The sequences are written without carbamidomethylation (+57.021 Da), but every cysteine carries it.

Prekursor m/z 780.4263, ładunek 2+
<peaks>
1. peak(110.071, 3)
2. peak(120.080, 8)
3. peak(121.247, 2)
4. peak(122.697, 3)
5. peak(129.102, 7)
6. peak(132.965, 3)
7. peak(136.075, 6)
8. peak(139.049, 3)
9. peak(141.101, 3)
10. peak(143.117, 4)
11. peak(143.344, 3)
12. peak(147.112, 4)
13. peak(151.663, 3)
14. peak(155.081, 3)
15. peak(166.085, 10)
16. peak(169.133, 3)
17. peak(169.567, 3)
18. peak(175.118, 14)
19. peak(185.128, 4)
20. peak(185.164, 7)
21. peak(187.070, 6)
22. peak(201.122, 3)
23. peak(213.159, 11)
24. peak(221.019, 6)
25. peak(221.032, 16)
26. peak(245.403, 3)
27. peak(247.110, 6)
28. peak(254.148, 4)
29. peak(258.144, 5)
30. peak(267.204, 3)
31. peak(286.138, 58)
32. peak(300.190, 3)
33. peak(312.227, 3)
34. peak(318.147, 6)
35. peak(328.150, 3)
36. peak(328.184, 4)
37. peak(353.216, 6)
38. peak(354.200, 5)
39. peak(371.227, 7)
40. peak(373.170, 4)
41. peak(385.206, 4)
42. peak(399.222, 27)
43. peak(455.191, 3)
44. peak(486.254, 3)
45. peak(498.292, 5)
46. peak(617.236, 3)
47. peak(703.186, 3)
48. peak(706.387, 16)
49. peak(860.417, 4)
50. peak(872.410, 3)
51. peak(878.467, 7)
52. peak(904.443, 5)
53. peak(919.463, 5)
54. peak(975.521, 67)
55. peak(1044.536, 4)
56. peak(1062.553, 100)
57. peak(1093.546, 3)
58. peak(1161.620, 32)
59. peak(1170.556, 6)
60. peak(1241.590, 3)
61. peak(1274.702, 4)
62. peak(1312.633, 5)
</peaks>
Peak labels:
175.12 → y(1) +R
706.39 → y(6)
878.47 → y(8) +TA
975.52 → y(9) +P
1062.55 → y(10) +S
1161.62 → y(11) +V
1274.70 → y(12) +L
187.07 → b(2) +AD
286.14 → b(3) +V
399.22 → b(4) +L
498.29 → b(5) +V
1044.54 → y(10)-18
258.14 → a(3)
371.23 → a(4)
185.16 → VL-28 internal
201.12 → VT internal
213.16 → VL internal
300.19 → LVS internal
312.23 → VLV internal
328.18 → DVL internal
385.21 → VSPT internal
136.08 → Y immonium
Best candidate: ADVLVSPTAPVTAYR (prob. 99%)
Modifications: none | Molecular formula: C70H114N18O22 | Explained intensity: 69% | Bonds covered: 8 of 14 | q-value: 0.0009

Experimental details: Recorded for this sample: organism: Homo sapiens; material: ancient dental calculus; protein fraction: insoluble (GuHCl). Proteins were cut into peptides with trypsin.